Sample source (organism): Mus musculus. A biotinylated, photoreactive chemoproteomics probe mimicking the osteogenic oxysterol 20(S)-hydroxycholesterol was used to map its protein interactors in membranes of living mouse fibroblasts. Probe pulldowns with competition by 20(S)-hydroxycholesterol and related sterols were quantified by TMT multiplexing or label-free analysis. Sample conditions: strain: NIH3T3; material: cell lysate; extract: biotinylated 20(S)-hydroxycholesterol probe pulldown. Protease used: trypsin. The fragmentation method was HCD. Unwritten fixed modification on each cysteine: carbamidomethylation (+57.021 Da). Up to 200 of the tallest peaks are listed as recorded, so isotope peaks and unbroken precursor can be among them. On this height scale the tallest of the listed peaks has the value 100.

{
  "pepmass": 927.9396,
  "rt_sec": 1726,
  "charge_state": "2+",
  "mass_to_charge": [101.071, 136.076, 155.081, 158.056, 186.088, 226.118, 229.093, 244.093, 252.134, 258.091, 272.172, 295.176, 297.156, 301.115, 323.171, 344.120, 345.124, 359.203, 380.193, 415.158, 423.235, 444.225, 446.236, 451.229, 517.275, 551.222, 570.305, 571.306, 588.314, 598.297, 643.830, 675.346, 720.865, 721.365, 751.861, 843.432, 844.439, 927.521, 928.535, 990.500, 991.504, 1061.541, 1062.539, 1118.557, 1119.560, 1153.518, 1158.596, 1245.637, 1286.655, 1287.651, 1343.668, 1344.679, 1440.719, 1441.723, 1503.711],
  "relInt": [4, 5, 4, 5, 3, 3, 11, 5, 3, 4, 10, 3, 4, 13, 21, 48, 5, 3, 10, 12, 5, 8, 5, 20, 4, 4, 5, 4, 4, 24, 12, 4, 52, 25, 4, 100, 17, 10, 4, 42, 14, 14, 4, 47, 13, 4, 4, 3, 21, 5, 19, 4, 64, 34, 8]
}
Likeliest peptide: (carb)-GGADAPGPAGAFPASAASSPR, high
PTMs: carbamylation on the N-terminus
Calculated mass: 1853.8656 Da
Share of listed intensity explained: 87%
Backbone bonds with an ion: 16 of 20
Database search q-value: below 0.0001
Protein: Growth arrest-specific protein 1 (Gas1, Q01721)
Position in protein: 79-99
Protein's organism: Mus musculus
Observed mass: 1853.865 Da
Residues whose order the peaks leave open: G1-G2, P8-A9, P13-A14, P20-R21
Fragment matches:
y2+: 272.172
y3+: 359.203
y4+: 446.236
y5+: 517.275
y6+: 588.314
y7+: 675.346
y9+: 843.432
y10+: 990.500
y11+: 1061.541
y12+: 1118.557
y14+: 1286.655
y14++: 643.830
y15+: 1343.668
y16+: 1440.719
y16++: 720.865
b2+: 158.056
b3+: 229.093
b4+: 344.120
b5+: 415.158
y6-H2O+: 570.305
b7-H2O+: 551.222
internal PG: 155.081
internal APG: 226.118
internal GAD: 244.093
internal PGP: 252.134
internal PAGA: 297.156
internal APGP: 323.171
internal PGPAG: 380.193
internal PAGAF: 444.225
internal PGPAGA: 451.229
b4+ isotope: 345.124
y16++ isotope: 721.365
y9+ isotope: 844.439
y10+ isotope: 991.504
y11+ isotope: 1062.539
y12+ isotope: 1119.560
y14+ isotope: 1287.651
y15+ isotope: 1344.679
y16+ isotope: 1441.723